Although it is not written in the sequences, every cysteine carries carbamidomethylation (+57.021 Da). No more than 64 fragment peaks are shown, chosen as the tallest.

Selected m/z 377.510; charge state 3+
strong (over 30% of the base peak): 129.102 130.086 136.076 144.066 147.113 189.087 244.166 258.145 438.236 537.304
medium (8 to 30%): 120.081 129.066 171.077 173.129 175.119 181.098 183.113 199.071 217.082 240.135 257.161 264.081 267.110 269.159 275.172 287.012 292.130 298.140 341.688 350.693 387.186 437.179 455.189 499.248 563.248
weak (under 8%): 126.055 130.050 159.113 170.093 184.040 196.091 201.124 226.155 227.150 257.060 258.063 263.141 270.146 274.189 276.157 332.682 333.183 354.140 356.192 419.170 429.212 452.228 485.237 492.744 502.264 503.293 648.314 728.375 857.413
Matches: {"HESTLGM[+15.9949]DPK": "99%"}
PTMs: oxidation on M7
Formula: C46H75N13O18S
Calculated monoisotopic mass: 1129.5074 Da
Matched intensity: 30%
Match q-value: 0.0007
Protein: 60S ribosomal protein L29 (RpL29, Q5UAQ9)
Location: 29-38
Taxon: Bombyx mori
Neutral mass: 1129.508 Da
Order taken from the database: H1-E2, G6-D8
Annotation:
y1-H2O	129.102
y1-NH3	130.086
y1	147.113
y2-H2O	226.155
y2	244.166
b2	267.110
b3	354.140
b4-H2O	437.179
b4	455.189
y5-CH4SO	499.248
y5	563.248

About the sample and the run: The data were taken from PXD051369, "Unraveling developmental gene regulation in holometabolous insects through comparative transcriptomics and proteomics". Organism(s): Bombyx mori. The sample: material: whole animal; time: egg, freshly laid (white); stage: egg. Protein digestion was performed with trypsin. The instrument in this experiment was Orbitrap Exploris 480; ions were fragmented by HCD.